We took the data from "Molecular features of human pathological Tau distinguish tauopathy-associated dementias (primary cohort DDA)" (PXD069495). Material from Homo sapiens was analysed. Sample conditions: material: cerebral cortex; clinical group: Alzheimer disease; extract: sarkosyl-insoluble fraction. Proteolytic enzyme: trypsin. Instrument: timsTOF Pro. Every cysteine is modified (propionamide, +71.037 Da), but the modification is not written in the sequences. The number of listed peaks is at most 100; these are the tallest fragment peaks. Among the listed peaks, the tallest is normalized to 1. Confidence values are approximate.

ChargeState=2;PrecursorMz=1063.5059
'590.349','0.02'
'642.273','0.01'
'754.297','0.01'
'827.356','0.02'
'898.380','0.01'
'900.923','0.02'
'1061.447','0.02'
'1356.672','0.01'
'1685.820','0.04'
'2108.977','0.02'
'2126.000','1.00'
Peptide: [Gln->pyro-Glu]-QTIDNSQGAYQEAFDISKK, probability 90%
Elemental formula: C92H140N24O34
Mass error: +0.4 ppm
Explained intensity: 97%
Bonds covered: 8 of 18
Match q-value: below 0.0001
Protein's organism: Homo sapiens
Order not shown by the fragments: Q1-I3, N5-S6, Q11-F14, D15-K19
Fragment assignments: 590.35 [y5], 642.27 [b6], 827.36 [b8], 898.38 [b9], 900.92 [y16^2], 1061.45 [b10], 1356.67 [y12], 1685.82 [y15], 2126.00 [precursor]